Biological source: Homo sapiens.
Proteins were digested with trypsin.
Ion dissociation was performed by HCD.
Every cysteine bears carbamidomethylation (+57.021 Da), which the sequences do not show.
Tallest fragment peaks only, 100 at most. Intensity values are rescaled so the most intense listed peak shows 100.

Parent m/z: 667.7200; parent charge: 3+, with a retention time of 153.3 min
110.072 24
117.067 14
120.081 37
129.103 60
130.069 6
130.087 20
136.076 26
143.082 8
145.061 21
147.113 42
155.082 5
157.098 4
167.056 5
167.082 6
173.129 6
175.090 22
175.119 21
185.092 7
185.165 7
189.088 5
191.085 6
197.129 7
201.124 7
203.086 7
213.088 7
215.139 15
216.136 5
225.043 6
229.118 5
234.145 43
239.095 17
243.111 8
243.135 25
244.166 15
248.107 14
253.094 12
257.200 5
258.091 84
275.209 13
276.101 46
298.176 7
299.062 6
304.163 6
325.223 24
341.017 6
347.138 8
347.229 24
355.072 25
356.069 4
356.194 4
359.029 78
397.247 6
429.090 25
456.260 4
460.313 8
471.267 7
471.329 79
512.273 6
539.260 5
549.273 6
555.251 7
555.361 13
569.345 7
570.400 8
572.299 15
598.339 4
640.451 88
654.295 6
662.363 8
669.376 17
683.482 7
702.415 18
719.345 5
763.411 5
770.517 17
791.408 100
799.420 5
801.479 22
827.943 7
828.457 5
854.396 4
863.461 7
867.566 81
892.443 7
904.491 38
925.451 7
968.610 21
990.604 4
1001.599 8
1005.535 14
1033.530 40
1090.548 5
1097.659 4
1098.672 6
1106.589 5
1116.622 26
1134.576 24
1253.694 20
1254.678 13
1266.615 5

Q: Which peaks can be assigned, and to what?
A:
| m/z | ion |
|---|---|
| 147.11 | y1 +K |
| 275.21 | y2 +K |
| 471.33 | y4 +PV |
| 570.40 | y5 +V |
| 683.48 | y6 +L |
| 770.52 | y7 +S |
| 867.57 | y8 +P |
| 968.61 | y9 +T |
| 1097.66 | y10 +E |
| 549.27 | b5 |
| 662.36 | b6 +L |
| 791.41 | b7 +E |
| 904.49 | b8 +L |
| 1033.53 | b9 +E |
| 1134.58 | b10 +T |
| 129.10 | y1-H2O |
| 130.09 | y1-NH3 |
| 257.20 | y2-H2O |
| 763.41 | a7 |
| 1005.54 | a9 |
| 1106.59 | a10 |
| 298.18 | PSL internal |
| 325.22 | PVK internal |
| 397.25 | PSLV internal |
| 120.08 | imm F |

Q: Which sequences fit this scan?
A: FRSTGLELETPSLVPVKK
How sure: secure, 99%

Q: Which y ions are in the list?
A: y1, y2, y4, y5, y6, y7, y8, y9 and y10.

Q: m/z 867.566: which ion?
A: m/z 867.566 corresponds to y8, i.e. the last 8 residues (PSLVPVKK), charge 1+.

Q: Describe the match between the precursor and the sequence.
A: The error is +3.8 ppm, given a calculated m/z of 667.7175.